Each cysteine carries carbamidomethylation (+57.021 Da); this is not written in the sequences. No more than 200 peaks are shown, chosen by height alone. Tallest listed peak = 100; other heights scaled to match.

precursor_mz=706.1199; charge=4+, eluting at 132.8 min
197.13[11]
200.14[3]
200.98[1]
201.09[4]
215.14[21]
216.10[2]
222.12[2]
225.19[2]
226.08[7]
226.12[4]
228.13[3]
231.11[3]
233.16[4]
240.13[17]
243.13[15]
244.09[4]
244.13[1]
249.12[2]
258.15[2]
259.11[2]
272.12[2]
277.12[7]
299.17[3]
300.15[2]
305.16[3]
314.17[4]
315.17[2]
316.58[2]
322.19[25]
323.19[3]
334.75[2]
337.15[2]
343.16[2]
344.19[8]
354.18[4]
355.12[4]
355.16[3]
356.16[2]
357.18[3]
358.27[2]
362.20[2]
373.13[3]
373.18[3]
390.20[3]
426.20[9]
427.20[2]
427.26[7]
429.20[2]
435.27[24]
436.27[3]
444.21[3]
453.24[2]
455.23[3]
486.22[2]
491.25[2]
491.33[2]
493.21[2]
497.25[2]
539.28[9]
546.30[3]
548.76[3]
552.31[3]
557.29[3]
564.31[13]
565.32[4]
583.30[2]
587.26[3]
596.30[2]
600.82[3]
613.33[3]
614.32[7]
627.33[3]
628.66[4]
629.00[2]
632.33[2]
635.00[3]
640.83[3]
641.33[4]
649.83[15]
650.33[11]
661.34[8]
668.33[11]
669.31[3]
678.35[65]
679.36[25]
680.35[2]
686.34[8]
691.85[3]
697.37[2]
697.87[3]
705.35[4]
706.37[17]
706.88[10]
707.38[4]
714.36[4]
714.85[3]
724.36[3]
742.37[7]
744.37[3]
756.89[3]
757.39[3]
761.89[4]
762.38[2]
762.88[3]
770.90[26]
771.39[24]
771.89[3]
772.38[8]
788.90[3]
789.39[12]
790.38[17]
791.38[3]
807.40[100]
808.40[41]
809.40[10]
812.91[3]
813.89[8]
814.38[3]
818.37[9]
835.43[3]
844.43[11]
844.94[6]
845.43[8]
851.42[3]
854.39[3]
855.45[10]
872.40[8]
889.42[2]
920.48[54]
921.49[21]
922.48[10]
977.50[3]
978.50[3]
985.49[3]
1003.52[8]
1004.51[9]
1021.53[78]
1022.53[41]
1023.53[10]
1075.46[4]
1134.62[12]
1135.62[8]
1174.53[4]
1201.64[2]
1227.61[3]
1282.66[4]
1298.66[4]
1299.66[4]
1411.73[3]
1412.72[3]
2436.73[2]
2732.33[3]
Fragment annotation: 322.19 y2; 435.27 y3; 564.31 y4; 678.35 y5; 807.40 y6; 920.48 y7; 1021.53 y8; 1134.62 y9; 1282.66 y22²⁺; 855.45 y22³⁺; 258.15 b2; 373.18 b3; 444.21 b4; 557.29 b5; 686.34 b6; 872.40 b8; 1227.61 b11; 614.32 b11²⁺; 1298.66 b12; 649.83 b12²⁺; 1411.73 b13; 770.90 b14²⁺; 844.43 b15²⁺; 305.16 y2-NH3; 546.30 y4-H2O; 661.34 y5-NH3; 789.39 y6-H2O; 790.38 y6-NH3; 1003.52 y8-H2O; 1004.51 y8-NH3; 632.33 y10-H2O²⁺; 240.13 b2-H2O; 355.16 b3-H2O; 426.20 b4-H2O; 539.28 b5-H2O; 668.33 b6-H2O; 669.31 b6-NH3; 854.39 b8-H2O; 548.76 b10-H2O²⁺; 640.83 b12-H2O²⁺; 697.37 b13-H2O²⁺; 697.87 b13-NH3²⁺; 761.89 b14-H2O²⁺; 835.43 b15-H2O²⁺; 197.13 int LT-H2O; 200.14 int NI-CO; 215.14 int LT; 216.10 int EN-CO; 226.08 int EN-H2O; 228.13 int NI; 243.13 int LE; 244.09 int EN; 244.13 int KD; 249.12 int EF-CO; 259.11 int EF-H2O; 277.12 int EF; 299.17 int NIA; 300.15 int DAL; 314.17 int ALE; 315.17 int KDA; 344.19 int FLT-H2O; 355.12 int ENE-H2O; 357.18 int LEN; 362.20 int FLT; 373.13 int ENE; 390.20 int IEF; 427.26 int KNIA; 486.22 int LENE; 323.19 y2+i; 427.20 b4-H2O+i; 436.27 y3+i; 565.32 y4+i; 641.33 b12-H2O²⁺+i; 650.33 b12²⁺+i; 679.36 y5+i; 771.39 b14²⁺+i; 771.89 b14²⁺+2i; 791.38 y6-NH3+i; 808.40 y6+i; 809.40 y6+2i; 921.49 y7+i; 922.48 y7+2i; 1022.53 y8+i; 1023.53 y8+2i; 1135.62 y9+i; 1299.66 b12+i; 1412.72 b13+i
Best hit: EKDALEGEKNIAIEFLTLENEIFR
P(correct): 99%
Modified residues: none
Formula: C126H201N31O42
Mass error: -1.4 ppm
Explained intensity: 81%
Bond coverage: 18 of 23
Protein match: Structural maintenance of chromosomes protein 4 (SMC4, Q9NTJ3)
Protein's organism: Homo sapiens
Stretches of unproven order: E1-K2, G7-E8, K9-I11, F23-R24

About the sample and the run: The sample comes from Homo sapiens. Conditions of this sample: material: cultured cells; fraction: HILIC fraction 10. Protease used: trypsin. Ions fragmented via HCD.